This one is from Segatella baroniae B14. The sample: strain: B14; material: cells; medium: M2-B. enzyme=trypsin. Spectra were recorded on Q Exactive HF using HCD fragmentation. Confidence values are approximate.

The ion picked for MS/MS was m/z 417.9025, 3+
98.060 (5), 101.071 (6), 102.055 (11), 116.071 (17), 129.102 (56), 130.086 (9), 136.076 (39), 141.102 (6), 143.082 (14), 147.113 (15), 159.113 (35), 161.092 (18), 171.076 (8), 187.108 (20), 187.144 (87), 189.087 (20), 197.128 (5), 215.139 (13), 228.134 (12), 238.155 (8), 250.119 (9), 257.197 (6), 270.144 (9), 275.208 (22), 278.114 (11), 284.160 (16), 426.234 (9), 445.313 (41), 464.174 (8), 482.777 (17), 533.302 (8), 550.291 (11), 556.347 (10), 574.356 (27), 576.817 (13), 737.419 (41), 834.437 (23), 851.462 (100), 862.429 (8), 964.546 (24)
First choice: VSTINYEGLKK - 99%
Theoretical neutral mass: 1250.6871 Da; Share of listed intensity explained: 89%; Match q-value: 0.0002; Protein match: Putative outer membrane protein (PBR_0535, D8DZS0); Observed mass: 1250.686 Da; Order not shown by the fragments: G8-L9
Explained peaks:
98.060 5 n/a
101.071 6 n/a
102.055 11 immonium E
116.071 17 n/a
129.102 56 y(1)-H2O
130.086 9 y(1)-NH3
136.076 39 immonium Y
141.102 6 n/a
143.082 14 n/a
147.113 15 y(1)
159.113 35 a(2)
161.092 18 internal ST-CO
171.076 8 internal ST-H2O
187.108 20 b(2)
187.144 87 internal TI-CO
189.087 20 internal ST
197.128 5 internal TI-H2O
215.139 13 internal TI
228.134 12 internal IN
238.155 8 n/a
250.119 9 internal NY-CO
257.197 6 y(2)-H2O
270.144 9 b(3)-H2O
275.208 22 y(2)
278.114 11 internal NY
284.160 16 n/a
426.234 9 y(7)²⁺
445.313 41 y(4)
464.174 8 internal NYEG
482.777 17 y(8)²⁺
533.302 8 y(9)²⁺
550.291 11 n/a
556.347 10 y(5)-H2O
574.356 27 y(5)
576.817 13 y(10)²⁺
737.419 41 y(6)
834.437 23 y(7)-NH3
851.462 100 y(7)
862.429 8 n/a
964.546 24 y(8)